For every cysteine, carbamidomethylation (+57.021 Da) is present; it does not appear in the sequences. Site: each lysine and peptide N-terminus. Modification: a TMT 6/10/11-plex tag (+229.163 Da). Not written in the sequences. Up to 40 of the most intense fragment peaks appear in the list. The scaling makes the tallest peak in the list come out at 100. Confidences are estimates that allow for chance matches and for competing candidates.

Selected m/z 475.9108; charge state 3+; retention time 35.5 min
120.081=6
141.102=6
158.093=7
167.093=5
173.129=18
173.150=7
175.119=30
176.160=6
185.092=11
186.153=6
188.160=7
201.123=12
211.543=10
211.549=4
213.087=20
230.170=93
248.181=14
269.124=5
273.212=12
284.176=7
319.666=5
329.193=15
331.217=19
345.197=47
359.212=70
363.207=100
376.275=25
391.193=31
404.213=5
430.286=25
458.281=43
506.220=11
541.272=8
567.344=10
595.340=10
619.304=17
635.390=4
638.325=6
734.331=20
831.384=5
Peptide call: EVHPDIDSER - 0.99
Theoretical neutral mass: 1424.7099 Da
Mass error: +0.5 ppm
Intensity explained: 52%
Cleavages seen: 8 of 9
Peak assignments: y1 at 175.119, y3 at 391.193, y4 at 506.220, y5 at 619.304, y6 at 734.331, y7 at 831.384, b1 at 359.212, b2 at 458.281, b3 at 595.340, b5++ at 404.213, y1-NH3 at 158.093, a1 at 331.217, a2 at 430.286, a3 at 567.344, cleaved tag at 230.170

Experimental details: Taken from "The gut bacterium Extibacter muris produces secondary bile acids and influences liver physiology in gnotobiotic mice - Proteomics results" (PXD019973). The sample is from Mus musculus. The sample: material: liver. Protein cleavage by trypsin. Data were collected on Q Exactive HF.